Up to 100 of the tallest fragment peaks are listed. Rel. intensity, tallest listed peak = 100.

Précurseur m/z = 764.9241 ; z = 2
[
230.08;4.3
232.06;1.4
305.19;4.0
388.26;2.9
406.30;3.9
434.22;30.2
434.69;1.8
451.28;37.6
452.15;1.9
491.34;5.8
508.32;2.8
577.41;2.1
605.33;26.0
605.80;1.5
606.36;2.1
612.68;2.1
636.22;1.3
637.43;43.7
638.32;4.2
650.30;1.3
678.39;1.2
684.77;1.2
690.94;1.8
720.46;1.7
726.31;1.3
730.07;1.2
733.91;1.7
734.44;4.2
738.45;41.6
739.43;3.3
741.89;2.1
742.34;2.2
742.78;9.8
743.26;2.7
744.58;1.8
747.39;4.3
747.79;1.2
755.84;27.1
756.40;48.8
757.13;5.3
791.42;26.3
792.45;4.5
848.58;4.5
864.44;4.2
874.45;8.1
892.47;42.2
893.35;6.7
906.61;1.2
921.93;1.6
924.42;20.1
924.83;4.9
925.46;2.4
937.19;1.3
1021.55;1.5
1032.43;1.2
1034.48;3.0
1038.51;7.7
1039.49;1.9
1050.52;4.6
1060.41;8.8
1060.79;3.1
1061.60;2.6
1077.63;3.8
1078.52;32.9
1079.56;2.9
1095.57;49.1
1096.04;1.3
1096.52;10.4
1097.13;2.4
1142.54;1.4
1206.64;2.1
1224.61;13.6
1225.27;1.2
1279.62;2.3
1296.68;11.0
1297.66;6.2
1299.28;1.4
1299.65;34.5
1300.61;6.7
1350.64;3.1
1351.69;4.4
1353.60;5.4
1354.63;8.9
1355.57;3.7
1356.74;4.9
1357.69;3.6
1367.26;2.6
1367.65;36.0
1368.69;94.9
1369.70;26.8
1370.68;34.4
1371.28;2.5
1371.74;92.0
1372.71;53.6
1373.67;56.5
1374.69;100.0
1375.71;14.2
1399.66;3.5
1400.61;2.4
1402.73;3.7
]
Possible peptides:
1) (tmtpro)-EGNWTWK(tmtpro) (firm)
Modifications: a TMTpro tag on the N-terminus and a TMTpro tag on K7
Bonds covered: 6 of 6
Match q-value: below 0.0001
Protein match: Serine protease (KY5_5120, A0A291QF06)
Observed mass: 1527.834 Da
Stretches of unproven order: none
Assigned peaks: 451.28 y_1, 637.43 y_2, 738.45 y_3, 924.42 y_4, 1038.51 y_5, 1095.57 y_6, 434.22 b_1, 491.34 b_2, 605.33 b_3, 791.42 b_4, 892.47 b_5, 1078.52 b_6, 1077.63 y_6-H2O, 874.45 b_5-H2O, 1060.41 b_6-H2O, 406.30 a_1, 577.41 a_3, 864.44 a_5, 1050.52 a_6, 756.40 parent-H2O^2, 452.15 y_1 isotope, 638.32 y_2 isotope, 739.43 y_3 isotope, 792.45 b_4 isotope, 893.35 b_5 isotope, 1039.49 y_5 isotope, 1079.56 b_6 isotope

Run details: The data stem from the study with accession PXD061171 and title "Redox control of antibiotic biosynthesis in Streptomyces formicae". This one is from Streptomyces formicae. Sample details: material: whole-cell biomass; medium: SFM agar; time: 5 days growth. Protein digestion was performed with trypsin. Tandem mass spectra were obtained on Orbitrap Eclipse by means of CID fragmentation. MS2 resolution: low (0.5 m/z tolerance).